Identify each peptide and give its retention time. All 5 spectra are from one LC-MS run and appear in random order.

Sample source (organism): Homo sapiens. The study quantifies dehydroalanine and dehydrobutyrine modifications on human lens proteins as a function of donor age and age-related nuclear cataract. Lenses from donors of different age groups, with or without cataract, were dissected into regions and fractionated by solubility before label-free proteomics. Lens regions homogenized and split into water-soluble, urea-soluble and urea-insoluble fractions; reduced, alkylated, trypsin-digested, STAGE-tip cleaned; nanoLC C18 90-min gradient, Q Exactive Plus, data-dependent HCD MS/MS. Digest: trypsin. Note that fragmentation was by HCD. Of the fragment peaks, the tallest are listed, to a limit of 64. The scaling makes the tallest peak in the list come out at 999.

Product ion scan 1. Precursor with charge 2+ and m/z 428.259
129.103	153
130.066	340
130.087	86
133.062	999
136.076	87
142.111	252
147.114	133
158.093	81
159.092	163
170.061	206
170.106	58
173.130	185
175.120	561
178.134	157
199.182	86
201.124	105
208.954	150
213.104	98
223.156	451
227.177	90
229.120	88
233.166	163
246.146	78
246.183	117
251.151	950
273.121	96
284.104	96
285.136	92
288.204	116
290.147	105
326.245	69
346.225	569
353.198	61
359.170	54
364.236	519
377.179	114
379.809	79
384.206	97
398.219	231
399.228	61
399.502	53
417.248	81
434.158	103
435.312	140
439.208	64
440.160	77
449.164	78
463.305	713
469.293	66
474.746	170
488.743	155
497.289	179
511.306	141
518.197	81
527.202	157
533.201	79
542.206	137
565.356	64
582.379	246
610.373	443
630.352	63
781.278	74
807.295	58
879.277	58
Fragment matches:
m/z 133.06: y1
m/z 246.15: y2
m/z 251.15: b2
m/z 364.24: b3
m/z 463.31: b4
m/z 610.37: b5
m/z 229.12: y2-NH3
m/z 346.23: b3-H2O
m/z 223.16: a2
m/z 435.31: a4
m/z 582.38: a5
m/z 199.18: internal LL-CO
m/z 227.18: internal LL
m/z 326.25: internal LLV
Top hit: HLLVFIN (95%)
Eluted at 40.9 min

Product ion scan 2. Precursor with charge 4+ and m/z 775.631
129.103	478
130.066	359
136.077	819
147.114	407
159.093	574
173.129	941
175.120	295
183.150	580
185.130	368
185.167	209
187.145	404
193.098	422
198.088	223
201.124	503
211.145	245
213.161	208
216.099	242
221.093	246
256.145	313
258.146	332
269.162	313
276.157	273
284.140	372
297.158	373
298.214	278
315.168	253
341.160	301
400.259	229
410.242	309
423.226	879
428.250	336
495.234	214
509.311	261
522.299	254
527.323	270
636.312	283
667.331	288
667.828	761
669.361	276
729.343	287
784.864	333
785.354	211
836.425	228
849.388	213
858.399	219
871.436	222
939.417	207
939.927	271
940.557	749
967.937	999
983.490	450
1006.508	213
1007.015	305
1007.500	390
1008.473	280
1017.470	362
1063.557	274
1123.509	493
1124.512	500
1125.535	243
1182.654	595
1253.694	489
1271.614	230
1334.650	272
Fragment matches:
m/z 147.11: y1
m/z 276.16: y2
m/z 423.23: y3
m/z 522.30: y4
m/z 669.36: y5
m/z 983.49: y8
m/z 1271.61: y10
m/z 636.31: y10++
m/z 729.34: y12++
m/z 939.42: y15++
m/z 967.94: y16++
m/z 1017.47: y17++
m/z 858.40: y22+++
m/z 216.10: b3
m/z 315.17: b4
m/z 428.25: b5
m/z 527.32: b6
m/z 129.10: y1-H2O
m/z 258.15: y2-H2O
m/z 130.07: y2-NH3++
m/z 784.86: y13-NH3++
m/z 849.39: y14-NH3++
m/z 1008.47: y17-H2O++
m/z 198.09: b3-H2O
m/z 297.16: b4-H2O
m/z 410.24: b5-H2O
m/z 509.31: b6-H2O
m/z 400.26: a5
m/z 185.17: internal VL-CO
m/z 193.10: internal GY-CO
m/z 213.16: internal VL
m/z 221.09: internal GY
m/z 256.15: internal PW-CO
m/z 284.14: internal PW
m/z 341.16: internal GPW
m/z 136.08: imm(Y)
m/z 159.09: imm(W)
m/z 939.93: y15++ isotope
Top hit: AGSVLVQAGPWVGYEQAN[+0.9840]C[+57.0215]KGEQFVFEK (95%)
Eluted at 41.6 min

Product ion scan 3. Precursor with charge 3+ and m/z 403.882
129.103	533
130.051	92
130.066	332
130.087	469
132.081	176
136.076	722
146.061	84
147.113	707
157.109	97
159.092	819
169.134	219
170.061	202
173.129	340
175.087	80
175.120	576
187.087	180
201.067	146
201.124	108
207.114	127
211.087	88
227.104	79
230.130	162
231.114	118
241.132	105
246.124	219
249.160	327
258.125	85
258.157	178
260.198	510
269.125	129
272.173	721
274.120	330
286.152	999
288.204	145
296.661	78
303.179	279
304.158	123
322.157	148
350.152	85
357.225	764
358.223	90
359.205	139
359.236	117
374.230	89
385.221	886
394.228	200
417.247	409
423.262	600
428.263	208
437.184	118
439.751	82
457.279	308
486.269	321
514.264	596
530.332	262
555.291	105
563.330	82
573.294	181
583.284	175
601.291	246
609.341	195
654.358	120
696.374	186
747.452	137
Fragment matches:
m/z 147.11: y1
m/z 260.20: y2
m/z 423.26: y3
m/z 609.34: y4
m/z 696.37: y5
m/z 286.15: b2
m/z 385.22: b3
m/z 514.26: b4
m/z 601.29: b5
m/z 129.10: y1-H2O
m/z 130.09: y1-NH3
m/z 296.66: y4-NH3++
m/z 269.13: b2-NH3
m/z 583.28: b5-H2O
m/z 258.16: a2
m/z 357.23: a3
m/z 486.27: a4
m/z 246.12: internal SW-CO
m/z 274.12: internal SW
m/z 322.16: internal WY-CO
m/z 350.15: internal WY
m/z 437.18: internal SWY
m/z 136.08: imm(Y)
m/z 159.09: imm(W)
Top hit: REVESWYLK (99%)
Eluted at 30.5 min

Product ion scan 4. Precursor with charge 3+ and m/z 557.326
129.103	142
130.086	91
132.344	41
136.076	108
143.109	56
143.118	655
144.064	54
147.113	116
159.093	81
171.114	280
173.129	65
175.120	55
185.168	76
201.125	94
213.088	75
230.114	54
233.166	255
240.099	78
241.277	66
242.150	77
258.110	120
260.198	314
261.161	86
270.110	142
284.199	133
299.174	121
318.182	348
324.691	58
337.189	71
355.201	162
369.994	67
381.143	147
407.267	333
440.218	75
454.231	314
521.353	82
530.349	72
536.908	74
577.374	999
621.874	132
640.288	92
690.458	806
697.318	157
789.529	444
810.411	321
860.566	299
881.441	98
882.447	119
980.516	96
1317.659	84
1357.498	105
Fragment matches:
m/z 147.11: y1
m/z 260.20: y2
m/z 407.27: y3
m/z 577.37: y5
m/z 690.46: y6
m/z 789.53: y7
m/z 860.57: y8
m/z 621.87: y12++
m/z 171.11: b2
m/z 299.17: b3
m/z 697.32: b7
m/z 810.41: b8
m/z 881.44: b9
m/z 980.52: b10
m/z 129.10: y1-H2O
m/z 130.09: y1-NH3
m/z 143.12: a2
m/z 213.09: internal PD
m/z 230.11: internal QQ[+0.9840]-CO
m/z 233.17: internal IF-CO
m/z 242.15: internal GLA
m/z 258.11: internal QQ[+0.9840]
m/z 261.16: internal IF
m/z 270.11: internal PDG
m/z 284.20: internal LAV
m/z 318.18: internal GIF
m/z 454.23: internal VQQ[+0.9840]P
Top hit: AVQQ[+0.9840]PDGLAVLGIFLK (90%); or AVQ[+0.9840]QPDGLAVLGIFLK (5%)
Eluted at 53.7 min

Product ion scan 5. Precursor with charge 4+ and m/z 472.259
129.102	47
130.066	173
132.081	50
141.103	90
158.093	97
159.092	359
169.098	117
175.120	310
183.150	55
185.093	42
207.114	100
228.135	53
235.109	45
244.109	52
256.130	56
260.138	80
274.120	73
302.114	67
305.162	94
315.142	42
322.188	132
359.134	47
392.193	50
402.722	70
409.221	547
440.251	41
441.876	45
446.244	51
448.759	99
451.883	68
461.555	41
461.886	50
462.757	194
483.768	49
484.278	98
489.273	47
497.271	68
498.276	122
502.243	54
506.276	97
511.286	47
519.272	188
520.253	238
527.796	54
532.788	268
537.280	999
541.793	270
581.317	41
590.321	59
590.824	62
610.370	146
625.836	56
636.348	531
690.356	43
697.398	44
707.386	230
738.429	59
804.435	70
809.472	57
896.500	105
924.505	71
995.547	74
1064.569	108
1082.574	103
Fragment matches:
m/z 175.12: y1
m/z 322.19: y2
m/z 409.22: y3
m/z 537.28: y4
m/z 636.35: y5
m/z 707.39: y6
m/z 804.44: y7
m/z 402.72: y7++
m/z 610.37: b5
m/z 924.51: b8
m/z 462.76: b8++
m/z 995.55: b9
m/z 498.28: b9++
m/z 1082.57: b10
m/z 541.79: b10++
m/z 590.32: b11++
m/z 625.84: b12++
m/z 158.09: y1-NH3
m/z 305.16: y2-NH3
m/z 392.19: y3-NH3
m/z 519.27: y4-H2O
m/z 520.25: y4-NH3
m/z 260.14: y4-H2O++
m/z 690.36: y6-NH3
m/z 489.27: b9-H2O++
m/z 1064.57: b10-H2O
m/z 532.79: b10-H2O++
m/z 581.32: b11-H2O++
m/z 141.10: internal PA-CO
m/z 169.10: internal PA
m/z 185.09: internal SP
m/z 207.11: internal SF-CO
m/z 228.14: internal VQ
m/z 235.11: internal SF
m/z 244.11: internal WG
m/z 256.13: internal ASP
m/z 274.12: internal DW-CO
m/z 302.11: internal DW
m/z 359.13: internal DWG
m/z 159.09: imm(W)
m/z 590.82: b11++ isotope
Top hit: RKPIDWGAASPAVQSFR (99%)
Eluted at 32.3 min